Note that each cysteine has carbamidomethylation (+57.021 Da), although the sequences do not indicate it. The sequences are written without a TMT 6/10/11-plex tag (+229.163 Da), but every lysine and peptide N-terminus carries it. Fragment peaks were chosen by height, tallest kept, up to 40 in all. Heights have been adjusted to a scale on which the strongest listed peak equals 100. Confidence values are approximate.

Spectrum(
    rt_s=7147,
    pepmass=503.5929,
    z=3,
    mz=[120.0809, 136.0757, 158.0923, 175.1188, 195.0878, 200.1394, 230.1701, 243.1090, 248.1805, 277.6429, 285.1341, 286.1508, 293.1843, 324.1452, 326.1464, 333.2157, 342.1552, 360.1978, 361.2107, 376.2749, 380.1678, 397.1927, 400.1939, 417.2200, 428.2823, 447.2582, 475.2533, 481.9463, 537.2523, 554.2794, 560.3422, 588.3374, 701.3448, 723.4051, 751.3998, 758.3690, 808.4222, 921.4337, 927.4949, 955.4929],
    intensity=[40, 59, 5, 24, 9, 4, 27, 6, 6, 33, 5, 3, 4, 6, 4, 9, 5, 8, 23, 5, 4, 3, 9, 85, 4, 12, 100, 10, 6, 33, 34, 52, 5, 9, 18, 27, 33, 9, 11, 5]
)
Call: MNLYGFHGGQR
P(correct): 99%
Chemical formula: C64[13C]4H102N19[15N]O17S
Monoisotopic mass: 1507.7557 Da
Matched intensity: 94%
Stretches of unproven order: G9-Q10
Assigned peaks:
| m/z | ion |
|---|---|
| 120.0809 | imm F |
| 136.0757 | imm Y |
| 158.0923 | y1-NH3 |
| 175.1188 | y1 |
| 195.0878 | HG internal |
| 230.1701 | intact tag |
| 243.1090 | GGQ internal |
| 277.6429 | y5++ |
| 285.1341 | FH internal |
| 286.1508 | y2-NH3 |
| 333.2157 | a1 |
| 342.1552 | GFH internal |
| 360.1978 | y3 |
| 361.2107 | b1 |
| 380.1678 | HGGQ internal |
| 400.1939 | y4-NH3 |
| 417.2200 | y4 |
| 447.2582 | a2 |
| 475.2533 | b2 |
| 537.2523 | y5-NH3 |
| 554.2794 | y5 |
| 560.3422 | a3 |
| 588.3374 | b3 |
| 701.3448 | y6 |
| 723.4051 | a4 |
| 751.3998 | b4 |
| 758.3690 | y7 |
| 808.4222 | b5 |
| 921.4337 | y8 |
| 927.4949 | a6 |
| 955.4929 | b6 |

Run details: The analysed material came from Homo sapiens. Recorded for this sample: material: lung tissue; clinical group: never-smoker lung adenocarcinoma without EGFR or ALK alteration; extract: tryptic peptides, high-pH reversed-phase fraction, global proteome; fraction: 17. Protease used: trypsin. MS instrument: Q Exactive | fragmentation: HCD.